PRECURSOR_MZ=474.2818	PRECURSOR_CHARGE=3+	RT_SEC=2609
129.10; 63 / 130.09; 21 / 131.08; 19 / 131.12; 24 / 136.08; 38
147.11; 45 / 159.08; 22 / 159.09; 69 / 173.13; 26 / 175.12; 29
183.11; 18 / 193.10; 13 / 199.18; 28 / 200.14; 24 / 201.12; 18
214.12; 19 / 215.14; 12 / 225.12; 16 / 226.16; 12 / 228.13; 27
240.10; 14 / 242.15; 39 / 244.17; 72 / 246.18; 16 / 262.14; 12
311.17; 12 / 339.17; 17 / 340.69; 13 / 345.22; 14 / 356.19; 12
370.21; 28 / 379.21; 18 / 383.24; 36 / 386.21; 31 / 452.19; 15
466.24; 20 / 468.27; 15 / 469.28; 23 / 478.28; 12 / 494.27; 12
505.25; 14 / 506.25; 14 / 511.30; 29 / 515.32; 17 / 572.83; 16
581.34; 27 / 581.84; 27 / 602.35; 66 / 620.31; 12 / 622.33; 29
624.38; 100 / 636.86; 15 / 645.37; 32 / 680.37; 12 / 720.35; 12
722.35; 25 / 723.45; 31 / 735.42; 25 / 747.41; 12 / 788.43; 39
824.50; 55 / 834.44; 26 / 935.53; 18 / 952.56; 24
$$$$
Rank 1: IQQVQTVLQHVK
Posterior probability: 99%
Modified residues: none; Elemental formula: C63H109N19O18; Precursor error: +2.7 ppm; Matched intensity: 42%; Backbone bonds with an ion: 10 of 11; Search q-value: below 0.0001; Neutral mass: 1419.824 Da; Residues the ladder does not order: I1-Q2
Annotated peaks: 129.10: y(1)-H2O | 130.09: y(1)-NH3 | 147.11: y(1) | 225.12: b(2)-NH3 | 242.15: b(2) | 246.18: y(2) | 356.19: internal QQV | 370.21: b(3) | 379.21: internal LQH | 383.24: y(3) | 469.28: b(4) | 478.28: internal VLQH | 494.27: y(4)-NH3 | 511.30: y(4) | 581.34: y(10)-H2O 2+ | 581.84: y(10)-NH3 2+ | 624.38: y(5) | 645.37: y(11)-H2O 2+ | 680.37: b(6)-H2O | 723.45: y(6) | 824.50: y(7) | 935.53: y(8)-NH3 | 952.56: y(8)

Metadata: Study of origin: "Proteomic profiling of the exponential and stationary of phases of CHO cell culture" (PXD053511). This sample is of Cricetulus griseus origin. Experimental condition: strain: CHO-K1GS (non-antibody producing); material: cell pellet; medium: CD FortiCHO with 4 mM L-glutamine; treatment: cycloheximide before harvest; dose: 100 µg/ml for 5 min; time: 96 h (exponential phase). Digestion of the proteins employed trypsin. The instrument in this experiment was Orbitrap Eclipse; ions were fragmented by HCD.